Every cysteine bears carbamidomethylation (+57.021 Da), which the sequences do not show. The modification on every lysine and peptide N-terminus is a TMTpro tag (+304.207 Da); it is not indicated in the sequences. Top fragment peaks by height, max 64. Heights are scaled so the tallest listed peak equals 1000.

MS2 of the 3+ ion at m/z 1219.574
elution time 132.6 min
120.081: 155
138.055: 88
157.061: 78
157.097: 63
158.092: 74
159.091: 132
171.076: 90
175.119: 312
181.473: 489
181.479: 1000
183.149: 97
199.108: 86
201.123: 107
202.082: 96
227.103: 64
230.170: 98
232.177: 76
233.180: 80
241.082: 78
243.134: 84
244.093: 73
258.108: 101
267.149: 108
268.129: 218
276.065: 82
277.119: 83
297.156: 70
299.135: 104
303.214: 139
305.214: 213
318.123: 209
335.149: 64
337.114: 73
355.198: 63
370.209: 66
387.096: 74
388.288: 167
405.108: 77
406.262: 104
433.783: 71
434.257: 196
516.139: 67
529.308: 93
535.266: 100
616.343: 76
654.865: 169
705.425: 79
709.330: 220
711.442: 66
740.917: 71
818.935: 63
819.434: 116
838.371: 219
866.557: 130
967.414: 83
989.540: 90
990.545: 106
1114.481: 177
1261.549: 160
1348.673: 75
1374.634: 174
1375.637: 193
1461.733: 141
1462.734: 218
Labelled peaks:
y1	175.119
y2	335.149
y4	535.266
y6	709.330
y7	838.371
y8	967.414
y9	1114.481
y10	1261.549
y11	1374.634
b1	434.257
b2	866.557
b2++	433.783
b6++	654.865
b9++	818.935
y1-NH3	158.092
y2-NH3	318.123
a1	406.262
int. ECD-H2O	387.096
int. ECD	405.108
immonium F	120.081
intact tag	305.214
b9++ isotope	819.434
y11 isotope	1375.637
Top candidate: EKPACNAQELEECDIFFEESSSLCR
Estimated confidence: high
Alternative assignments: n/a
Theoretical neutral mass: 3655.7090 Da
Cleavages seen: 13 of 24
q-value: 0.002
Precursor neutral mass: 3655.700 Da

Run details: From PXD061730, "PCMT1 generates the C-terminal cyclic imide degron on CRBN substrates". Species in the dataset: Homo sapiens and Mus musculus. Experimental condition: run type: fraction series; material: hippocampus; tmt channels: wild type and Crbn knockout mice (4 each); fraction: 14. The protein sample was treated with trypsin for digestion. Note that the data were acquired on Orbitrap Eclipse with HCD fragmentation.